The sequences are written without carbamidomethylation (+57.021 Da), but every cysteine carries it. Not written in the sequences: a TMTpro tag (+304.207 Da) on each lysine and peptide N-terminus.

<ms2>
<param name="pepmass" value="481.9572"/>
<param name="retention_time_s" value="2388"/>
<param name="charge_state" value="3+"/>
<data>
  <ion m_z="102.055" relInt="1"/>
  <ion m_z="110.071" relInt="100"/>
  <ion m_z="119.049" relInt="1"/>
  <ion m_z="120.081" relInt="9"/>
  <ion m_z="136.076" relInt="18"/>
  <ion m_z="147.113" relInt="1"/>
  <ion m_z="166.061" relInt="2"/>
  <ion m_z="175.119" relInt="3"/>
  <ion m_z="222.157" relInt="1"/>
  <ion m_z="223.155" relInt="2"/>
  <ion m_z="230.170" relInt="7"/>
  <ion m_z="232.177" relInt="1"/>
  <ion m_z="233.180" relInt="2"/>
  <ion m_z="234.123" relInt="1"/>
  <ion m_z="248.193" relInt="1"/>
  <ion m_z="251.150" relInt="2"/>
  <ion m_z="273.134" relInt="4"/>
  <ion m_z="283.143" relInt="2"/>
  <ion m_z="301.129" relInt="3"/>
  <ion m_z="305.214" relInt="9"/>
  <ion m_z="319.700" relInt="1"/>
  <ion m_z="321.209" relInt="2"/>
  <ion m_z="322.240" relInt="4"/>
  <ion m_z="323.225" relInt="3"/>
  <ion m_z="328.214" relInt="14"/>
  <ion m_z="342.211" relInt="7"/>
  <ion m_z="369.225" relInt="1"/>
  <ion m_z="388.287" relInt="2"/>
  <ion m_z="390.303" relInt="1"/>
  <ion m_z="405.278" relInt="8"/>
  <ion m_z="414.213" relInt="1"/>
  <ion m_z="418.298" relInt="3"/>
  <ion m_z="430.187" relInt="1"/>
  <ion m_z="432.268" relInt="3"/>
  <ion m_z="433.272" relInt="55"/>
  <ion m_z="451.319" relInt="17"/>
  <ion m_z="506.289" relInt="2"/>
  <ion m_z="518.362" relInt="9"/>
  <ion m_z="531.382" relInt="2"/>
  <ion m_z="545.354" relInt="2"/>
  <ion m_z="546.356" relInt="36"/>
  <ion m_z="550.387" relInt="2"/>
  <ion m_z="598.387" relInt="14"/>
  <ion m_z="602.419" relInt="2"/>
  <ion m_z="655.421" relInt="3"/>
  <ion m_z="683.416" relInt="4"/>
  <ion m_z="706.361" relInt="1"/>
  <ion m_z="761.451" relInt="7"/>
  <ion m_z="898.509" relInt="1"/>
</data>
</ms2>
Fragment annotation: 451.319 (y1), 598.387 (y2), 761.451 (y3), 898.509 (y4), 433.272 (b2), 546.356 (b3), 683.416 (b4), 342.211 (b4++), 405.278 (a2), 518.362 (a3), 655.421 (a4), 223.155 (internal LH-CO), 251.150 (internal LH), 273.134 (internal HY-CO), 301.129 (internal HY), 414.213 (internal LHY), 110.071 (Imm-H), 120.081 (Imm-F), 136.076 (Imm-Y), 305.214 (cleaved tag)
Proposed sequence: AGLHYFK [firm]
Modified residues: only the fixed ones
Formula: C57[13C]14H108N12[15N]4O15
Monoisotopic mass: 1442.8531 Da
Protein: Protein FAM135A (FAM135A, Q9P2D6)
Protein's organism: Homo sapiens
Measured neutral mass: 1442.850 Da

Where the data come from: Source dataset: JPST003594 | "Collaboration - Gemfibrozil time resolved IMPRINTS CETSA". Derived from Homo sapiens. Time-resolved IMPRINTS-CETSA (thermal shift proteomics) study of PC3 prostate cancer cells treated with 1 mM gemfibrozil, to find proteins whose thermal stability changes over time after treatment. DMSO control and four treatment times (30 min, 2 h, 6 h, 12 h) in three biological replicates were TMT16-multiplexed per heating temperature and fractionated before LC-MS. Conditions of this sample: strain: PC3; fraction: 18. Peptides were produced with trypsin as the protease. Fragmentation was carried out by HCD, with Q Exactive as the instrument.